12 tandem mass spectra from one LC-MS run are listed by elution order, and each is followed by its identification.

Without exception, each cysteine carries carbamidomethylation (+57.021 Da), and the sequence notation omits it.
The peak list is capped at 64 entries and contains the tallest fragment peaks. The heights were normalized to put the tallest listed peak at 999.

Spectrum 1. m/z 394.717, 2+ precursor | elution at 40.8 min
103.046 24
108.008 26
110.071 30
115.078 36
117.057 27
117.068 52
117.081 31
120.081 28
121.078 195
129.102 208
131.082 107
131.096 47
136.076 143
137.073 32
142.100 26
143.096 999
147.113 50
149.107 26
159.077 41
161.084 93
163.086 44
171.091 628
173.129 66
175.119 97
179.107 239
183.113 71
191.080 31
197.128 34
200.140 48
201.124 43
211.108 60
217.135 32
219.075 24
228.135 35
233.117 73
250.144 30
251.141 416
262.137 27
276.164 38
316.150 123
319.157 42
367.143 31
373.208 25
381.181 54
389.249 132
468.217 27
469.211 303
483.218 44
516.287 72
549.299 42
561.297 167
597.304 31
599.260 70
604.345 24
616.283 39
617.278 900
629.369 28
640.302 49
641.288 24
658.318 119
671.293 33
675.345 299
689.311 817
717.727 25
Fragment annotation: 175.119 y1 +R | 276.164 y2 +T | 389.249 y3 +L | 561.297 y5 +GD | 675.345 y6 +N | 228.135 b2 +IN | 658.318 y6-NH3 | 211.108 b2-NH3 | 200.140 a2
Candidates:
1. INGDLTR (prob. 0.90)

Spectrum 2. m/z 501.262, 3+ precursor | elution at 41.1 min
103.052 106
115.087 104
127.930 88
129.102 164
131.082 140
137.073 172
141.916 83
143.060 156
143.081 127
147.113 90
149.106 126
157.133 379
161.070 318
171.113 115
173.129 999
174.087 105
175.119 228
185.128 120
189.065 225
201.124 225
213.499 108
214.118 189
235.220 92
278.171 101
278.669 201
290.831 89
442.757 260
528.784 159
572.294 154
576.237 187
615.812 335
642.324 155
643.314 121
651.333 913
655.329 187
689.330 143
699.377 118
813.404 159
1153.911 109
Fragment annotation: 175.119 y1 +R | 278.669 y4^2 +QRP | 442.757 y7^2 +VTQ | 528.784 y9^2 +GD | 572.294 y10^2 +S | 651.333 y12^2 +AS | 201.124 b2 +TV | 615.812 b12^2 | 642.324 y12-H2O^2 | 655.329 b13-H2O^2 | 173.129 a2 | 171.113 int. VA
Candidates:
1. TVASSGDVTQQRPR (prob. 0.99)

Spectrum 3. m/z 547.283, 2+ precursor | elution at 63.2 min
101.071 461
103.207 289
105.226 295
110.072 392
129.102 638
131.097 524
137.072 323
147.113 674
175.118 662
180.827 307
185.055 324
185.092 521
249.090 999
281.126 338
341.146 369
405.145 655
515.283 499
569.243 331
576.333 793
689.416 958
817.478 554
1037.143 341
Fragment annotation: 147.113 y1 +K | 576.333 y5 | 689.416 y6 +L | 817.478 y7 +Q | 405.145 b3 +M(+15.99)EQ | 129.102 y1-H2O | 341.146 b3-CH4SO | 249.090 a2 | 515.283 precursor-CH4SO^2 | 101.071 immonium Q
Candidates:
1. M(+15.99)EQLSTQLK (prob. 0.99)

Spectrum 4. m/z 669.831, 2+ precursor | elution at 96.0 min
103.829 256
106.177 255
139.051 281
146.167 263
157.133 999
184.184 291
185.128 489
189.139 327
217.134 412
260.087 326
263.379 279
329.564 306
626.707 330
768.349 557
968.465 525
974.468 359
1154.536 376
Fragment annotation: 768.349 y7 | 968.465 y9 +SL | 1154.536 y11 +GE | 185.128 b2 +AL | 157.133 a2
Candidates:
1. ALGESLYDANTGK (prob. 0.90)

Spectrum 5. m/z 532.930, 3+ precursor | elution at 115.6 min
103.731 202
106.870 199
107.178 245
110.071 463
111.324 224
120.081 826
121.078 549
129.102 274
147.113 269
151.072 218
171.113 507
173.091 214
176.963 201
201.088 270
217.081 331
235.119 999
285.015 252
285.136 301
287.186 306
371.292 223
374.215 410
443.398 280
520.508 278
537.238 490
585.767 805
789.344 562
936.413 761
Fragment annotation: 374.215 y4 | 789.344 y9 | 936.413 y10 +F | 537.238 y11^2 +H | 585.767 y12^2 +P | 201.088 b2 +EA | 173.091 a2 | 235.119 int. PH | 285.136 int. HF | 110.071 immonium H | 120.081 immonium F
Candidates:
1. EALLPHFGAGDDAGAR (prob. 0.90)

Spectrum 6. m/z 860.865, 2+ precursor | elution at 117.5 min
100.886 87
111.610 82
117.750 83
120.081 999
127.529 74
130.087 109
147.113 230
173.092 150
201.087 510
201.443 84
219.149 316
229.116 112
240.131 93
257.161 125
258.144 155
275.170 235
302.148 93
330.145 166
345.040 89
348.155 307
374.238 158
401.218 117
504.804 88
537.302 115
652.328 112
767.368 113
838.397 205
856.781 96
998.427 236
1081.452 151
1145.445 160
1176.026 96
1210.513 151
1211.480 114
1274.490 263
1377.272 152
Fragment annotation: 147.113 y1 +K | 275.170 y2 +Q | 374.238 y3 +V | 537.302 y4 +Y | 652.328 y5 +D | 767.368 y6 +D | 838.397 y7 +A | 998.427 y8 +C | 1145.445 y9 +M(+15.99) | 1274.490 y10 +E | 201.087 b2 +EA | 348.155 b3 +F | 130.087 y1-NH3 | 257.161 y2-H2O | 258.144 y2-NH3 | 1081.452 y9-CH4SO | 330.145 b3-H2O | 173.092 a2 | 229.116 int. VE | 120.081 immonium F
Candidates:
1. EAFVEM(+15.99)CADDYVQK (prob. 0.99)

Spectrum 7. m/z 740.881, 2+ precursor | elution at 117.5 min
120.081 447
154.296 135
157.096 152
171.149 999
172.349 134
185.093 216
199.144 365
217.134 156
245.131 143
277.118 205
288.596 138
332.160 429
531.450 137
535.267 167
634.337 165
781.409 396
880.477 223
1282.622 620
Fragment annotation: 535.267 y5 | 634.337 y6 +V | 781.409 y7 +F | 880.477 y8 +V | 1282.622 y12 | 199.144 b2 +VV | 171.149 a2 | 157.096 int. VG | 120.081 immonium F
Candidates:
1. VVGTDEVFVDTTAK (prob. 0.90)

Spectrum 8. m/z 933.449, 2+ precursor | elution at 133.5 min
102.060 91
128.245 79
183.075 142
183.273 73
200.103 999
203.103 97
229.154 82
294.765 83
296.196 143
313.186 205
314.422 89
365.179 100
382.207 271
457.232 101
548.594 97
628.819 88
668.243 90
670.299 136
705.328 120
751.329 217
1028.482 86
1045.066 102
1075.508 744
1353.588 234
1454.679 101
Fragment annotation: 751.329 y6 | 1075.508 y9 +PQV | 1353.588 y11 +YD | 200.103 b2 +AQ | 313.186 b3 +I | 183.075 b2-NH3 | 382.207 b4-H2O | 670.299 int. PQVTED
Candidates:
1. AQISIYDPQVTEDQMK (prob. 0.90)

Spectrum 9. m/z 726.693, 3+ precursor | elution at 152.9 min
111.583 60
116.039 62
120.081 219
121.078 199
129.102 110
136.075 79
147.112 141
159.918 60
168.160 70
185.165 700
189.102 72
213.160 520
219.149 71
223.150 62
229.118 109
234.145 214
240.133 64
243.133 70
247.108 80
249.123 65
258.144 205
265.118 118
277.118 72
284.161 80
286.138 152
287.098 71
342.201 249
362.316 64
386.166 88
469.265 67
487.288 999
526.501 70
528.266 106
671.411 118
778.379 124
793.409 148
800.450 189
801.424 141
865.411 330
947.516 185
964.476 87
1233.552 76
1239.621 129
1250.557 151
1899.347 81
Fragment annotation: 147.112 y1 +K | 778.379 y6 | 865.411 y7 +S | 964.476 y8 +V | 1250.557 y11 +GND | 286.138 b3 +DGI | 528.266 b5 +EL | 129.102 y1-H2O | 1233.552 y11-NH3 | 258.144 a3
Candidates:
1. DGIELSTIVGNDVSEQM(+15.99)VQK (prob. 0.90)

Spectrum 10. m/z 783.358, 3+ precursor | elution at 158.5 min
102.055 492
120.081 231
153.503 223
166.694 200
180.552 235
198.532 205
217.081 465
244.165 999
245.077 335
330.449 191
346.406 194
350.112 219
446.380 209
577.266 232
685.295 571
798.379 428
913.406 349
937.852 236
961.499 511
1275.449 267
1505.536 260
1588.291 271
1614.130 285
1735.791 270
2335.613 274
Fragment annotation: 244.165 y2 +PK | 961.499 y9 | 685.295 b6 | 798.379 b7 +L | 913.406 b8 +D | 102.055 immonium E | 120.081 immonium F
Candidates:
1. VHFGDELDTDEEGGDLDFLPK (prob. 0.90)

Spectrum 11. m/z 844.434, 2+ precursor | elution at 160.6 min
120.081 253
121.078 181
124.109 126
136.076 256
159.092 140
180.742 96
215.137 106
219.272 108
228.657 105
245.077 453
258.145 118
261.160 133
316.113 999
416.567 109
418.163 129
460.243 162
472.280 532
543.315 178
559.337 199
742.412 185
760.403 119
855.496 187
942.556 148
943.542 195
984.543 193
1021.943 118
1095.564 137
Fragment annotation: 472.280 y4 | 543.315 y5 +A | 742.412 y7 +AQ | 855.496 y8 +L | 984.543 y9 +E | 245.077 b2 +DE | 316.113 b3 +A | 258.145 y2-H2O | 1095.564 y10-NH3 | 261.160 int. LF | 120.081 immonium F
Candidates:
1. DEALFQELAQAPVEK (prob. 0.99)

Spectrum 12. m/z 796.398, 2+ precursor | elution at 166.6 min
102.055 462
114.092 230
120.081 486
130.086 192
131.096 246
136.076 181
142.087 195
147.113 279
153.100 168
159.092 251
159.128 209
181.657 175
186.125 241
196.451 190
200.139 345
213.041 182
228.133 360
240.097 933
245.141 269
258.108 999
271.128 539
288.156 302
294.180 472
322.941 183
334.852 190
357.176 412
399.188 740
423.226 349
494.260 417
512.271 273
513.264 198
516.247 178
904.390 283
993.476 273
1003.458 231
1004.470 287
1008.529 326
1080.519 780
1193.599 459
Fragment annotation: 147.113 y1 +K | 294.180 y2 +F | 423.226 y3 +E | 494.260 y4 +A | 993.476 y8 | 1080.519 y9 +S | 1193.599 y10 +L | 142.087 b1 +(+42.01)-V | 271.128 b2 +E | 399.188 b3 +Q | 512.271 b4 +L | 130.086 y1-NH3 | 114.092 a1 | 240.097 int. EQ-H2O | 258.108 int. EQ | 102.055 immonium E | 120.081 immonium F
Candidates:
1. (+42.01)-VEQLSEEQIAEFK (prob. 0.99)

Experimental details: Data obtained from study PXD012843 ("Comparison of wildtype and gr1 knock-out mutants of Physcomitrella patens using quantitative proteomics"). The origin of the sample is Physcomitrium patens. The sample: material: protonema; treatment: high light; time: 1 h; mixed genotypes: wild type background (plastid roGFP2 sensor line) and gr1 knockout. Protease: trypsin. Instrument: Q Exactive; fragmentation: HCD.